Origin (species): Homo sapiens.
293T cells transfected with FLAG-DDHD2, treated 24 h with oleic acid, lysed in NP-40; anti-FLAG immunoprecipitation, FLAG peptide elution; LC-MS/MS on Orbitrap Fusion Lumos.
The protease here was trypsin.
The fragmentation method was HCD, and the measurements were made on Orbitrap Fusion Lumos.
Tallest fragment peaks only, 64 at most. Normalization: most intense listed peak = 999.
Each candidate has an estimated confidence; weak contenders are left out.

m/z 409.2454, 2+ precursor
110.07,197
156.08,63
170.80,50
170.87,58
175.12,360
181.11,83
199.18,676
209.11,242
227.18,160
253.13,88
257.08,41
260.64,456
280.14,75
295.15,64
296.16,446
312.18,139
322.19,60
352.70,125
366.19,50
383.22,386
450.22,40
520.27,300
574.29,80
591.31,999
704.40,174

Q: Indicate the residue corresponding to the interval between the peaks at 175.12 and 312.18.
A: Gap: 137.06 | Match: histidine (H) | Residue mass: 137.06

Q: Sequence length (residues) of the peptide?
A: It contains 7 residues.

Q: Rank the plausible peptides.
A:
  LIAHAHR [confident, 99%]

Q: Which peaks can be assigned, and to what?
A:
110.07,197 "immonium H"
156.08,63 "?"
170.80,50 "?"
170.87,58 "?"
175.12,360 "y1"
181.11,83 "AH-CO internal"
199.18,676 "a2"
209.11,242 "AH internal"
227.18,160 "b2"
253.13,88 "?"
257.08,41 "?"
260.64,456 "y4^2+"
280.14,75 "AHA internal"
295.15,64 "y2-NH3"
296.16,446 "y5^2+"
312.18,139 "y2"
322.19,60 "b6^2+"
352.70,125 "y6^2+"
366.19,50 "y3-NH3"
383.22,386 "y3"
450.22,40 "?"
520.27,300 "y4"
574.29,80 "y5-NH3"
591.31,999 "y5"
704.40,174 "y6"

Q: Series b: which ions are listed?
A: b2 and b6.